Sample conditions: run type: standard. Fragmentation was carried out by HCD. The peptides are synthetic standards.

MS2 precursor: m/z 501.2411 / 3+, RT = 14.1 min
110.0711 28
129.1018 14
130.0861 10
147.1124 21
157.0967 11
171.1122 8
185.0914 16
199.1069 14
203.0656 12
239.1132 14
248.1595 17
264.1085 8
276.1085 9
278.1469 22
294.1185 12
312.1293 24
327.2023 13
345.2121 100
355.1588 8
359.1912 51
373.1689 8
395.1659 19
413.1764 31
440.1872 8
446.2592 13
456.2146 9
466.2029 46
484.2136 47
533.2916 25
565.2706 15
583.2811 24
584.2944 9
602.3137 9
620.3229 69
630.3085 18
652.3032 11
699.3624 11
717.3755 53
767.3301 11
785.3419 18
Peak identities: 147.1124: y1 +K; 248.1595: y2 +T; 345.2121: y3 +P; 446.2592: y4 +T; 533.2916: y5 +S; 620.3229: y6 +S; 717.3755: y7 +P; 359.1912: y7(2+); 312.1293: b3 +SSH; 413.1764: b4 +T; 484.2136: b5 +A; 583.2811: b6 +V; 785.3419: b8 +SD; 129.1018: y1-H2O; 130.0861: y1-NH3; 327.2023: y3-H2O; 602.3137: y6-H2O; 699.3624: y7-H2O; 294.1185: b3-H2O; 395.1659: b4-H2O; 466.2029: b5-H2O; 565.2706: b6-H2O; 652.3032: b7-H2O; 767.3301: b8-H2O; 157.0967: internal PS-CO; 171.1122: internal AV; 185.0914: internal PS; 199.1069: internal TP; 203.0656: internal SD; 239.1132: internal HT; 373.1689: internal AVSD; 110.0711: Imm-H
Proposed sequence: SSHTAVSDPSSTPTK
Certainty: 99%
Modified residues: none; Formula: C61H100N18O26; Calculated monoisotopic mass: 1500.7056 Da; Measured neutral mass: 1500.701 Da; Residues the ladder does not order: S1-H3, S7-D8